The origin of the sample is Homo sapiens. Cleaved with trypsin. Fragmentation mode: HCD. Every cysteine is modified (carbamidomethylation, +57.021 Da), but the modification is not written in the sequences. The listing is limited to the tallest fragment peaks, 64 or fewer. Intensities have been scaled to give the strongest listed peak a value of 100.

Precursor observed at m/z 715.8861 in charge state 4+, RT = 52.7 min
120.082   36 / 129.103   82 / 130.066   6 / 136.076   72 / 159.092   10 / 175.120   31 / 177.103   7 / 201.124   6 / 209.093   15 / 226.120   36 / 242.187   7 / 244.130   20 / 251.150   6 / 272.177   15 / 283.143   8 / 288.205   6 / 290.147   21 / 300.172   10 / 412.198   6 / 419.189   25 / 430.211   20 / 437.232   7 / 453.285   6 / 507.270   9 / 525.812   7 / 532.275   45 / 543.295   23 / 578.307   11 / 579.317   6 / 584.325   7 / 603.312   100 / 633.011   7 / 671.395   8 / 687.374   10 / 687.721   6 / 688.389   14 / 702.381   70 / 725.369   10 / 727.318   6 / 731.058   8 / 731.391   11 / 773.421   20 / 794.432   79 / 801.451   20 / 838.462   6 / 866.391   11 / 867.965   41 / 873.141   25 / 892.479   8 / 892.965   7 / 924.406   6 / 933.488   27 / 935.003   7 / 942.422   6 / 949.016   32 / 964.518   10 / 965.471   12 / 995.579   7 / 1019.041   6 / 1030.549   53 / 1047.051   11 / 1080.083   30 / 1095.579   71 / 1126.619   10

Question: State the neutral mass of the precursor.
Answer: It comes to 2859.515 Da, via (m/z − 1.00728) × 4.

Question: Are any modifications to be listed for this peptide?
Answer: Modifications to report: none.

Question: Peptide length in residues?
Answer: Length: 25 residues.

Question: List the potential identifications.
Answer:
- DKWLKPGGLMFPDRAALYVVAIEDR | 0.99

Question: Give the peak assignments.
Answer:
ion	m/z
immonium F	120.082
immonium Y	136.076
immonium W	159.092
y1	175.120
b2-18	226.120
int(LK)	242.187
b2	244.130
int(WL-28)	272.177
y2	290.147
int(WL)	300.172
b3-18	412.198
y3	419.189
b3	430.211
y4	532.275
b4	543.295
y5	603.312
b17^3	633.011
b5	671.395
b18^3	687.374
y12^2	688.389
y6	702.381
y21^3	773.421
y14^2	794.432
y7	801.451
y15^2	867.965
y23^3	873.141
b16^2	892.479
y16^2	933.488
b17^2	949.016
y8	964.518
b9	995.579
b18^2	1030.549
y19^2	1047.051
b19^2	1080.083
y20^2	1095.579
b10	1126.619

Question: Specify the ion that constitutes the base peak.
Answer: The signal at m/z 603.312 is annotated y5: the last 5 residues (AIEDR), charge 1+.

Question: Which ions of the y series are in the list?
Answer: y1, y2, y3, y4, y5, y6, y7, y8, y12, y14, y15, y16, y19, y20, y21 and y23.

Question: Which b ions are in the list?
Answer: b2, b3, b4, b5, b9, b10, b16, b17, b18 and b19.